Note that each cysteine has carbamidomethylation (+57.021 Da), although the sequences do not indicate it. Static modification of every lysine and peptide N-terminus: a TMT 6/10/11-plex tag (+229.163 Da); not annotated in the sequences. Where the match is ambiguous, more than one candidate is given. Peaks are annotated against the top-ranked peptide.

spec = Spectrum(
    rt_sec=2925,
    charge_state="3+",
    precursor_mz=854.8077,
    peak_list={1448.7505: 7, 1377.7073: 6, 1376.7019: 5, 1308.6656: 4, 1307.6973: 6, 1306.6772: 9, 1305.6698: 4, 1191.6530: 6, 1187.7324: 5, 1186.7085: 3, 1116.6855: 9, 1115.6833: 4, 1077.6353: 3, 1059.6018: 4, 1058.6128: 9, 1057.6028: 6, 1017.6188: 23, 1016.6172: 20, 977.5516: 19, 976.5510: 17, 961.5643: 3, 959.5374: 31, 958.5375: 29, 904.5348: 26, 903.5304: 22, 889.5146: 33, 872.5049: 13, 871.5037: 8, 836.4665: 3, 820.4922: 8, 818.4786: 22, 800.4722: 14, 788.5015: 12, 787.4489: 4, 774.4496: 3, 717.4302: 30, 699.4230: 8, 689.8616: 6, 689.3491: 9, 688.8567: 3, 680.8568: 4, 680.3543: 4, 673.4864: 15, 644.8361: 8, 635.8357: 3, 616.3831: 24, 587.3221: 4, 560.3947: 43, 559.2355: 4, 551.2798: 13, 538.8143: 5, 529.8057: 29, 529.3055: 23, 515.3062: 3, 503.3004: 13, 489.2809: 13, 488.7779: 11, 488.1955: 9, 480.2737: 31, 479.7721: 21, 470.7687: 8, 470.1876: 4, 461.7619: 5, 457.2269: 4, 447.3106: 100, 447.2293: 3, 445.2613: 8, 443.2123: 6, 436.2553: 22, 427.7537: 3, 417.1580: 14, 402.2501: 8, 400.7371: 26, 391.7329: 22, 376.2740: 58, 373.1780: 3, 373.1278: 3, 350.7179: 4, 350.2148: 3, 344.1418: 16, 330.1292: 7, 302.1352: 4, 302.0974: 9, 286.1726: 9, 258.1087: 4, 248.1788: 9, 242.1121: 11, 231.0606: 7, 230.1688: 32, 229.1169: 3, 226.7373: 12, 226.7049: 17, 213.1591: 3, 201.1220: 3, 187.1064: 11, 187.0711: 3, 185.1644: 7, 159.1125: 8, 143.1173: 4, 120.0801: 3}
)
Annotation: int(SV-CO) 159.1125 | int(VI-CO) 185.1644 | int(DA) 187.0711 | int(SV) 187.1064 | int(ID-CO) 201.1220 | int(VI) 213.1591 | int(ID) 229.1169 | cleaved tag 230.1688 | int(DD) 231.0606 | int(DAA) 258.1087 | int(DDA) 302.0974 | int(SVD) 302.1352 | int(VDD) 330.1292 | int(IDD) 344.1418 | int(DDAA) 373.1278 | y1 376.2740 | b2 402.2501 | int(SVDD) 417.1580 | int(VIDD) 443.2123 | y2 447.3106 | int(IDDL) 457.2269 | b3 503.3004 | y3 560.3947 | b4 616.3831 | b5-H2O 699.4230 | b5 717.4302 | y5 788.5015 | b6-H2O 800.4722 | b6 818.4786 | b7-H2O 871.5037 | b7 889.5146 | y6 903.5304 | b8-H2O 958.5375 | b8-H2O+i 959.5374 | b8 976.5510 | b8+i 977.5516 | y7 1016.6172 | y7+i 1017.6188 | b9-H2O 1057.6028 | y8 1115.6833 | y9 1186.7085 | b11 1305.6698 | b12 1376.7019 | b12+i 1377.7073
Best match: ATTLTTASVDDAAVIDDLIAK
Estimated probability: 99%
Modifications: only the fixed ones | Mass error: -7.5 ppm | Explained intensity: 58% | Cleavages seen: 16 of 20 | Neutral mass: 2561.401 Da

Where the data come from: This one is from Arabidopsis thaliana. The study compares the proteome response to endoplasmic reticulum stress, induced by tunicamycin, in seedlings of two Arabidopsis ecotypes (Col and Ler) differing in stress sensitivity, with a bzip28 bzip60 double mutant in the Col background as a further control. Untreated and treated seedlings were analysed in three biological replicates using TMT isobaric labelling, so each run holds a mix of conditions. Sample conditions: material: whole seedlings. Protease for the digest: trypsin. Instrument: Q Exactive, HCD.